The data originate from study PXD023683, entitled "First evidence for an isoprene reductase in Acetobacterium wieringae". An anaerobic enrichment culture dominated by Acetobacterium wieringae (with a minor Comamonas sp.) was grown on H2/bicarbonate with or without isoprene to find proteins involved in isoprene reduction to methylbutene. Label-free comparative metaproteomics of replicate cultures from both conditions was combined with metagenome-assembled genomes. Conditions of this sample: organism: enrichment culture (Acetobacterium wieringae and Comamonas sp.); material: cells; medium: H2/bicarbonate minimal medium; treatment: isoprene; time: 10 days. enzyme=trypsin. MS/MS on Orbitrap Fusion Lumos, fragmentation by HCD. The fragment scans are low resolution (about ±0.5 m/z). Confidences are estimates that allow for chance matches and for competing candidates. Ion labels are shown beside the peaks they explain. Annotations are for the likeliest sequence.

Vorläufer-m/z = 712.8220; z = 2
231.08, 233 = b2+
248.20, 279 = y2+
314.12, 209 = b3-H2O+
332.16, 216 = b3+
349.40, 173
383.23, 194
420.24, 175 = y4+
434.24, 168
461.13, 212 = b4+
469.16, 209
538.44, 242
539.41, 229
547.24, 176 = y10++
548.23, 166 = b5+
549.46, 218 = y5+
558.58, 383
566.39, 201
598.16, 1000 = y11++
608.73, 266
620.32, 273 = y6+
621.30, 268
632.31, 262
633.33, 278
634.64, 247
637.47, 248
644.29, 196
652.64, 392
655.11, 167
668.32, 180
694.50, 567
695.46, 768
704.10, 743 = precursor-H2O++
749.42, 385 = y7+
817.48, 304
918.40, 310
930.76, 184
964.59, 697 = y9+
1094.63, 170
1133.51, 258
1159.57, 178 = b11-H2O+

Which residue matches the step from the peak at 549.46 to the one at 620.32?
They sit 70.86 apart, and that matches alanine (A) (residue mass 71.04).

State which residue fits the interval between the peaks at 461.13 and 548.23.
The distance between the peaks is 87.10, which fits the residue mass of serine (S), 87.03.

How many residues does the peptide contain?
Residues: 13.

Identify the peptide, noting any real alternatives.
1. DDTESKEAEATTK - 99%

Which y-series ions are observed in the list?
y2, y4, y5, y6, y7, y9, y10 and y11.